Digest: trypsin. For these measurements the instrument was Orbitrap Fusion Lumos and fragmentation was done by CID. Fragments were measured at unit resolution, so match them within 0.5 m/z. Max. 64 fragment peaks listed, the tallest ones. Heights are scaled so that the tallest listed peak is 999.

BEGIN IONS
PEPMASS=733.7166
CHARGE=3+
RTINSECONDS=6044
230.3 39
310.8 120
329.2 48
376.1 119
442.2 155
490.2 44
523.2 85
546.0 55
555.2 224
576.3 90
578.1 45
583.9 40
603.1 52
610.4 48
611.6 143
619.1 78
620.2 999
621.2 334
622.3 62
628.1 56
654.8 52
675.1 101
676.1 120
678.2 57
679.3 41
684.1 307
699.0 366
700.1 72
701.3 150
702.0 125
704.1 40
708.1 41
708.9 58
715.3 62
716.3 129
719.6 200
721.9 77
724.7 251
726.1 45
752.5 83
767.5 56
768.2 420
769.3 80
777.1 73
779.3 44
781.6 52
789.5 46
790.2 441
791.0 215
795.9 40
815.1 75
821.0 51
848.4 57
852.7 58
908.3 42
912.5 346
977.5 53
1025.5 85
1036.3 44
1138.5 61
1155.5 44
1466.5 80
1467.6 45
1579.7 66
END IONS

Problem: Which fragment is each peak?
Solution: y(1) 376.1 | y(2) 523.2 | y(3) 620.2 | y(3)^2+ 310.8 | y(5) 848.4 | y(6) 977.5 | b(4) 768.2 | b(7) 1036.3 | b(8)^2+ 576.3 | b(9)^2+ 611.6 | b(10)^2+ 676.1 | b(11) 1466.5 | b(12) 1579.7 | b(14)^2+ 912.5 | y(4)-H2O 715.3 | b(11)-H2O^2+ 724.7 | y(11)^2+ or y(4)-NH3 716.3 | b(12)^2+ or y(12)^2+ 790.2 | b(4) isotope 769.3 | b(11) isotope 1467.6

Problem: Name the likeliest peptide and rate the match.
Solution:
#1 [+229.1629]-LYDFPGNDAEDLPFK[+229.1629] (99%)

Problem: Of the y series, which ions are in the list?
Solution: y1, y2, y3, y5 and y6.